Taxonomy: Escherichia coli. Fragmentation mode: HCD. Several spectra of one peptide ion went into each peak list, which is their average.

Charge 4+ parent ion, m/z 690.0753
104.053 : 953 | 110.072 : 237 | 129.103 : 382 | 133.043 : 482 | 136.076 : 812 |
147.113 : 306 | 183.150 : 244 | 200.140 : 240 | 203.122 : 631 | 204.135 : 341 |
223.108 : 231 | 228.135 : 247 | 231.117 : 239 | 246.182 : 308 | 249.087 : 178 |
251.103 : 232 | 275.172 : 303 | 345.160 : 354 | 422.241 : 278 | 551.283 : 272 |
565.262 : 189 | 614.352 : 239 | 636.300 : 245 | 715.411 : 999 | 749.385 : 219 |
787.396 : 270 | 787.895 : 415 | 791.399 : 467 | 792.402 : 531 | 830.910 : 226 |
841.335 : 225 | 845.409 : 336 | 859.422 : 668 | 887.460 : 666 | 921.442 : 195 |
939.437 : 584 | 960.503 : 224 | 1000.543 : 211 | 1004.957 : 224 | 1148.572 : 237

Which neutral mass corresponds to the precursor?
2756.272 Da, i.e. (m/z − 1.00728) × 4.

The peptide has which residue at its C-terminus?
K, lysine.

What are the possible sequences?
1) YSSNIALMC[+57.0215]GSGC[+57.0215]AGAHKELVEFAGK (99%)

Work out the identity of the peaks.
y(1) +K (147.11) | y(2) +G (204.14) | y(3) +A (275.17) | y(4) +F (422.24) | y(5) +E (551.28) | y(15)²⁺ (787.40) | y(16)²⁺ +S (830.91) | y(17)²⁺ +G (859.42) | y(18)²⁺ +C[+57.0215] (939.44) | y(19)²⁺ +M (1004.96) | b(2) +YS (251.10) | b(5) +SNI (565.26) | b(6) +A (636.30) | b(7) +L (749.39) | y(1)-H2O (129.10) | a(2) (223.11) | int. NI-CO (200.14) | int. NI (228.14) | immonium M (104.05) | immonium H (110.07) | immonium C(cam) (133.04) | immonium Y (136.08) | y(15)²⁺ isotope (787.90)